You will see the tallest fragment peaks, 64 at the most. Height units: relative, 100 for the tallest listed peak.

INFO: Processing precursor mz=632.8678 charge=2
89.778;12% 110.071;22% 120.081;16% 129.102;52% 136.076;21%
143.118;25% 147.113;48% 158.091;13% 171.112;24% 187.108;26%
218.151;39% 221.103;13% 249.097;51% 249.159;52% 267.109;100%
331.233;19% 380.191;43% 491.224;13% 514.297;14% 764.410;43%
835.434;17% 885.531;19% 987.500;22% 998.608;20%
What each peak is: 147.11 -> y1; 218.15 -> y2; 331.23 -> y3; 885.53 -> y9; 998.61 -> y10; 267.11 -> b2; 380.19 -> b3; 835.43 -> b8; 129.10 -> y1-18; 249.10 -> b2-18; 491.22 -> b4-18; 143.12 -> internal AV-28; 171.11 -> internal AV; 110.07 -> imm(H)
Match: EHLEALAAVIAK, 99%
Monoisotopic mass: 1263.7187 Da
Error: +1.9 ppm
Intensity explained: 68%
Backbone bonds with an ion: 6 of 11
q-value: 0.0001
Protein's organism: Chlamydomonas reinhardtii
Precursor neutral mass: 1263.721 Da
Order not shown by the fragments: E1-H2, E4-A8

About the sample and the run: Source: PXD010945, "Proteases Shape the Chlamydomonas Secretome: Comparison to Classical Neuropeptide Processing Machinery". Material from Chlamydomonas reinhardtii was analysed. The sample: material: soluble secretome of mating gametes; extract: SDS-PAGE gel slice, tryptic digest. The protein sample was treated with trypsin for digestion. Instrument = Orbitrap Fusion.